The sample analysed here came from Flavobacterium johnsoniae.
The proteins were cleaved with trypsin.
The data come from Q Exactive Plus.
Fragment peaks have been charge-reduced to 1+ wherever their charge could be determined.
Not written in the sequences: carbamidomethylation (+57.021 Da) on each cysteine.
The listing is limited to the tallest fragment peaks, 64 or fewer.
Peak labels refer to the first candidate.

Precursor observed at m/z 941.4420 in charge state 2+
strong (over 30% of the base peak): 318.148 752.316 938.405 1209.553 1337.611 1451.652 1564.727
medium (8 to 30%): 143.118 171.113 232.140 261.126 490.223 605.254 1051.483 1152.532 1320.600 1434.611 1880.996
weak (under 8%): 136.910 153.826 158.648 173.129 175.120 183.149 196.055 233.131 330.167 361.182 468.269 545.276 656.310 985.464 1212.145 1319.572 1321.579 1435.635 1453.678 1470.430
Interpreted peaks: 175.120 -> y1, 232.140 -> y2, 361.182 -> y3, 490.223 -> y4, 605.254 -> y5, 752.316 -> y6, 938.405 -> y7, 1051.483 -> y8, 1152.532 -> y9, 1209.553 -> y10, 1337.611 -> y11, 1451.652 -> y12, 1564.727 -> y13, 171.113 -> b2, 318.148 -> b3, 545.276 -> b5, 1320.600 -> y11-NH3, 1434.611 -> y12-NH3, 656.310 -> b6-NH3, 143.118 -> a2, 233.131 -> internal-IM(ox)-CO, 261.126 -> internal-IM(ox)
Top candidate: GIM(ox)LNQGTIWFDEEGR
Chance of being right: 0.99
Alternatives: none in contention
Modified residues: oxidation on M3
Formula: C82H124N22O27S
Theoretical neutral mass: 1880.8727 Da
Intensity explained: 89%
Backbone bonds with an ion: 14 of 15
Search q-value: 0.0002
Protein match: Uncharacterized protein (SAMN05444388_108177, A0A1M5RL74)
Location: 100-115